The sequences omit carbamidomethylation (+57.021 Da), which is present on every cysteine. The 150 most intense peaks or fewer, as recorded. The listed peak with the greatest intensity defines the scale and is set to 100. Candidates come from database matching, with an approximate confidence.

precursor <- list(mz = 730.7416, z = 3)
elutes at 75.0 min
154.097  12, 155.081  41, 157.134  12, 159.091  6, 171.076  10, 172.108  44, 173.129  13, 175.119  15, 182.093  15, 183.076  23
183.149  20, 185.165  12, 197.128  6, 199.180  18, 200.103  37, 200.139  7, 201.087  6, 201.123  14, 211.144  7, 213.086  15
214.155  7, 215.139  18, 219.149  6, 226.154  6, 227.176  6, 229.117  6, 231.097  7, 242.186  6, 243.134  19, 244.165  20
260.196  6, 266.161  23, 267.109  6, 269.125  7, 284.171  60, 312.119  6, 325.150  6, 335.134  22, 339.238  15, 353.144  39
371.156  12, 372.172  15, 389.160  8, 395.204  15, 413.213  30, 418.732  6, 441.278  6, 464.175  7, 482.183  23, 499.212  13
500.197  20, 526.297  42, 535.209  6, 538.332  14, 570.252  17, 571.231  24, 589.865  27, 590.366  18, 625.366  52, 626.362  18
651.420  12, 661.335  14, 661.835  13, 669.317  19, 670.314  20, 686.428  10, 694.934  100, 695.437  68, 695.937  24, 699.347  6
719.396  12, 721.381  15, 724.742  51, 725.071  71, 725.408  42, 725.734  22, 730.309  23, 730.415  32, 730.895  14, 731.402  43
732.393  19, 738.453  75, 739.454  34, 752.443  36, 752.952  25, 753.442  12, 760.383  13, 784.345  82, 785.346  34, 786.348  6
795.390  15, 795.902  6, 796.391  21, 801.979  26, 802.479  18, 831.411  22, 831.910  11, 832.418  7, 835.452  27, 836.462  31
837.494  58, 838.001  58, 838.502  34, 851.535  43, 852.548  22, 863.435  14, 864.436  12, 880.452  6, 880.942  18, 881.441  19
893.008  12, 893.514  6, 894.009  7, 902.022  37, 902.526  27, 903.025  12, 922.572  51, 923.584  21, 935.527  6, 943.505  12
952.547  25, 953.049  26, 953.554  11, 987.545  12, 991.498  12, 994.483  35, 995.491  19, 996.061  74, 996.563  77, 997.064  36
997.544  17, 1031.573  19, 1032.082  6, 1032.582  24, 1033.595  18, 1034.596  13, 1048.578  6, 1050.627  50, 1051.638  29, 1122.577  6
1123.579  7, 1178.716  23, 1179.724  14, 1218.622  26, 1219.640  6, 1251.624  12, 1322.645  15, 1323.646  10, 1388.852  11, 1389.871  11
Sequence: QASTEAVDPIKQAIIVIEHK
Confidence in the match: very high
Modifications: none | Molecular formula: C97H164N26O31 | Error: -1.2 ppm | Share of listed intensity explained: 69% | Bond coverage: 17 of 19 | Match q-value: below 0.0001 | Protein: Caprin-1 dimerization domain-containing protein (A0A7M7Q8K7) | Residues: 11-30
Fragment annotation: a2 at 172.108, b2-H2O at 182.093, b2-NH3 at 183.076, int. PI-CO at 183.149, int. II-CO at 199.180, b2 at 200.103, int. EA at 201.087, int. PI at 211.144, int. DP at 213.086, int. IE-CO at 215.139, int. II at 227.176, int. TE at 231.097, int. IK at 242.186, int. IE at 243.134, y2-H2O at 266.161, int. EH at 267.109, b3-H2O at 269.125, y2 at 284.171, int. PIK at 339.238, b4-NH3 at 371.156, y3-H2O at 395.204, y3 at 413.213, int. IKQA at 441.278, b5-H2O at 499.212, b5-NH3 at 500.197, y4 at 526.297, int. PIKQA at 538.332, b6-H2O at 570.252, b6-NH3 at 571.231, y10^2 at 589.865, y10^2 iso1 at 590.366, y5 at 625.366, int. PIKQAI at 651.420, b13-H2O^2 at 661.335, b13-H2O^2 iso1 at 661.835, b7-H2O at 669.317, y12-NH3^2 at 686.428, y12^2 at 694.934, y12^2 iso1 at 695.437, y12^2 iso2 at 695.937, parent-H2O^3 at 724.742, parent-H2O^3 iso1 at 725.071, parent-H2O^3 iso2 at 725.408, y6 at 738.453, y6 iso1 at 739.454, y13^2 at 752.443, b8-H2O at 784.345, b8-H2O iso1 at 785.346, b8-H2O iso2 at 786.348, y14^2 at 801.979, y14^2 iso1 at 802.479, y15^2 at 837.494, y15^2 iso1 at 838.001, y15^2 iso2 at 838.502, y7 at 851.535, y16-H2O^2 at 893.008, y16-H2O^2 iso1 at 893.514, y16-H2O^2 iso2 at 894.009, y16^2 at 902.022, y16^2 iso1 at 902.526, y16^2 iso2 at 903.025, y8 at 922.572, y8 iso1 at 923.584, y17^2 at 952.547, y17^2 iso1 at 953.049, y17^2 iso2 at 953.554, y18-NH3^2 at 987.545, b10-H2O at 994.483, b10-H2O iso1 at 995.491, y18^2 at 996.061, y18^2 iso1 at 996.563, y18^2 iso2 at 997.064, y19^2 at 1031.573, y19^2 iso1 at 1032.082, y9 at 1050.627, y9 iso1 at 1051.638, b11-H2O at 1122.577, b11-H2O iso1 at 1123.579, y10 at 1178.716, y10 iso1 at 1179.724, b12-NH3 at 1251.624, b13-NH3 at 1322.645, b13-NH3 iso1 at 1323.646, y12 at 1388.852

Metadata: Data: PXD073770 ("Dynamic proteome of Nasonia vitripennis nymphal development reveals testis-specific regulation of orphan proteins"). Source organism: Nasonia vitripennis. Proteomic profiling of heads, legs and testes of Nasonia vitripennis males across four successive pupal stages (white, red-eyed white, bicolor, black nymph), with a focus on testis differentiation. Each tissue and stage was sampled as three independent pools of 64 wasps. Cleavage enzyme: trypsin. Acquired on Q Exactive HF.